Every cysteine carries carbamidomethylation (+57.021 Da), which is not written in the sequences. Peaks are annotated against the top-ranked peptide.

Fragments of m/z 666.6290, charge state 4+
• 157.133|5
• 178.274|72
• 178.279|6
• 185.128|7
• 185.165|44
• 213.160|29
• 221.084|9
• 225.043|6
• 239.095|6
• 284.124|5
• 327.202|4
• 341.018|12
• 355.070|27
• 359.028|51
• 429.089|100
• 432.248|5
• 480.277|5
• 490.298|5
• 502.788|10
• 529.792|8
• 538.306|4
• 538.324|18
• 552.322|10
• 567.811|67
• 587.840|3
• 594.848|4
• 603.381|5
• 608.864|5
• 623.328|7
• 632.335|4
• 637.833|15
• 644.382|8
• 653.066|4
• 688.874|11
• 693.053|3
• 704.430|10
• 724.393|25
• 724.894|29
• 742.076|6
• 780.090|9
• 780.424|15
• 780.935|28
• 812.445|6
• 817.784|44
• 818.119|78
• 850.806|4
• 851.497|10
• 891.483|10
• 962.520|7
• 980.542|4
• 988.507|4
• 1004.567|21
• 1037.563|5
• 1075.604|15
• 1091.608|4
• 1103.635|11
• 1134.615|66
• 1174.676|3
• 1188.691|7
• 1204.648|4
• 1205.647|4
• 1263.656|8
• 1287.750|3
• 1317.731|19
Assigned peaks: 490.30 y4, 603.38 y5, 704.43 y6, 851.50 y7, 980.54 y8, 1037.56 y9, 1134.62 y10, 567.81 y10 2+, 1263.66 y11, 632.34 y11 2+, 688.87 y12 2+, 724.39 y13 2+, 780.94 y14 2+, 693.05 y18 3+, 742.08 y19 3+, 780.09 y20 3+, 817.78 y21 3+, 850.81 y22 3+, 213.16 b2, 1004.57 b8, 502.79 b8 2+, 1103.64 b9, 552.32 b9 2+, 608.86 b10 2+, 1287.75 b11, 644.38 b11 2+, 623.33 y11-H2O 2+, 185.17 a2, 157.13 internal-IA-CO, 185.13 internal-IA, 284.12 internal-EPG, 327.20 internal-VLN, 724.89 y13 2+ isotope, 780.42 y20 3+ isotope, 818.12 y21 3+ isotope
Proposed sequence: LVLNFFRNVIAIEPGEFTINTKK, confident
Molecular formula: C125H199N31O33
Calculated monoisotopic mass: 2662.4847 Da
Intensity explained: 58%
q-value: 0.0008
Measured neutral mass: 2662.487 Da
Order not fixed by the main ion series: F6-N8, N20-K23

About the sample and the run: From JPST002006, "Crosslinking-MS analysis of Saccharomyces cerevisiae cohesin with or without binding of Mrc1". The material is from Saccharomyces cerevisiae. Recorded for this sample: material: purified proteins (cohesin, Tof1-Csm3, Chl1); treatment: with Mrc1; extract: size exclusion chromatography crosslink enrichment; fraction: SEC fraction 7. Proteins were cut into peptides with trypsin. The mass spectrometer was Orbitrap Fusion Lumos.